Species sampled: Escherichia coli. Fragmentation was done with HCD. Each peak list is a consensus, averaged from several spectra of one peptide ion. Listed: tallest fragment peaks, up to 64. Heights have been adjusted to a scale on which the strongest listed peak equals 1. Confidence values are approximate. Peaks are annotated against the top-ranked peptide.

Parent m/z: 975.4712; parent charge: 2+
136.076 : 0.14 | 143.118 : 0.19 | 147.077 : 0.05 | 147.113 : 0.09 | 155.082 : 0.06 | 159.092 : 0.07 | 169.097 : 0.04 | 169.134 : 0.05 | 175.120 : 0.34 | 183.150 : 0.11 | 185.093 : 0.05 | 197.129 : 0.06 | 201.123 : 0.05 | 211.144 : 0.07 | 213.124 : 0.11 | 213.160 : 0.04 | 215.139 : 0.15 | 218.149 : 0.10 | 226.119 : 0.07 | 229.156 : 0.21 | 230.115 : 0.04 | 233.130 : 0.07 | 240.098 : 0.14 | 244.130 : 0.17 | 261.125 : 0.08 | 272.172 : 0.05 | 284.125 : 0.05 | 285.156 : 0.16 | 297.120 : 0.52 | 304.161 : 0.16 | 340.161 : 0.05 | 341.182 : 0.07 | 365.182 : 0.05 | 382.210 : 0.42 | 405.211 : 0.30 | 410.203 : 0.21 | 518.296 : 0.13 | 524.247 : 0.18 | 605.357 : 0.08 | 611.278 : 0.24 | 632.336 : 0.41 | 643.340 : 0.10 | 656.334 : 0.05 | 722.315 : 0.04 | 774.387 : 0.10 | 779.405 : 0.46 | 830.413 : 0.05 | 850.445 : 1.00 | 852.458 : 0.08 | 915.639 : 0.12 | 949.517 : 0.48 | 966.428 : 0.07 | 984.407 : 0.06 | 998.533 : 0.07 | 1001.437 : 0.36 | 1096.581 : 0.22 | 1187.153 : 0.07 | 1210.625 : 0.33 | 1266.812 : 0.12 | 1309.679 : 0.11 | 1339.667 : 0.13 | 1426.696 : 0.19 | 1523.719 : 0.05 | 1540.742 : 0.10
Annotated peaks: y1 at 175.120, y2 at 304.161, y3 at 405.211, y4 at 518.296, y5 at 632.336, y6 at 779.405, y7 at 850.445, y8 at 949.517, y9 at 1096.581, y10 at 1210.625, y11 at 1339.667, y12 at 1426.696, y13 at 1540.742, b2 at 240.098, b3 at 297.120, b4 at 410.203, b5 at 524.247, b6 at 611.278, b9 at 1001.437, y13-NH3 at 1523.719, b7-H2O at 722.315, b9-NH3 at 984.407, a4 at 382.210, LT-H2O internal at 197.129, LT internal at 215.139, GLN internal at 285.156
Call: E(pyro)QGLNSENFVAFNLTER
Confidence: 0.99
Not ruled out: none close
From protein: Phosphoenolpyruvate carboxykinase (ATP) (pckA, P22259)
Location: 182-198
Species: Escherichia coli
Order not fixed by the main ion series: E1-Q2